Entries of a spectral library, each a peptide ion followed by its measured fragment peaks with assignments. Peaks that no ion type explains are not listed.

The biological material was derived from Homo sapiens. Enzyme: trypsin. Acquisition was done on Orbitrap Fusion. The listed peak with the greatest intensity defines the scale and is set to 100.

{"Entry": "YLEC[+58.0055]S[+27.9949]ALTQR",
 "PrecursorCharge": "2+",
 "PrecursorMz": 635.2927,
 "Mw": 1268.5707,
 "masses": [136.0758, 175.1189, 215.1398, 243.1350, 249.1607, 277.1559, 303.1786, 404.2293, 517.3165, 588.3520, 703.3788, 864.3972, 975.4298, 993.4392, 1106.5208],
 "heights": [71.6, 17.0, 5.1, 7.4, 84.3, 27.0, 7.1, 13.4, 11.7, 11.5, 19.2, 55.9, 10.9, 100.0, 15.4],
 "assignment": ["Imm-Y", "y1", "internal LT", "internal LE", "a2", "b2", "y2", "y3", "y4", "y5", "y6", "y7", "y8-H2O", "y8", "y9"]}
Assignment confidence: 0.90